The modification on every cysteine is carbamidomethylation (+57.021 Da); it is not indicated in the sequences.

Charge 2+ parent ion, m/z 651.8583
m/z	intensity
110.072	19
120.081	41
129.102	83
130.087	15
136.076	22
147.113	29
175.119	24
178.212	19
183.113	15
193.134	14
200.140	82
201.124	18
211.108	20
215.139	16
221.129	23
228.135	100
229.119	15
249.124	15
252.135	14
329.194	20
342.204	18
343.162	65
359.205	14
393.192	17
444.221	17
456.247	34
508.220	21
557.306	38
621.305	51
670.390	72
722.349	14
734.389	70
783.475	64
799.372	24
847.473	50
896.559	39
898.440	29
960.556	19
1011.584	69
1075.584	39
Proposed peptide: NLDLLIIDAM(+15.99)R
ID confidence: 99%
Calculated monoisotopic mass: 1301.7013 Da | Error: +0.6 ppm | Backbone bonds with an ion: 8 of 10 | Precursor neutral mass: 1301.702 Da | Residues whose order the peaks leave open: N1-L2, A9-M10
Fragment assignments: 175.119 (y1); 200.140 (a2); 201.124 (int(LD-CO)); 211.108 (b2-NH3); 228.135 (b2); 229.119 (int(LD)); 329.194 (y3-CH4SO); 342.204 (int(LDL)); 343.162 (b3); 393.192 (y3); 444.221 (y4-CH4SO); 456.247 (b4); 508.220 (y4); 557.306 (y5-CH4SO); 621.305 (y5); 670.390 (y6-CH4SO); 734.389 (y6); 783.475 (y7-CH4SO); 847.473 (y7); 896.559 (y8-CH4SO); 960.556 (y8); 1011.584 (y9-CH4SO); 1075.584 (y9)

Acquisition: The sample was sourced from Borreliella burgdorferi. Sample conditions: run type: fraction series; strain: B31-5A4; extract: total proteome, high pH reversed-phase fractionation; fraction: fraction 6.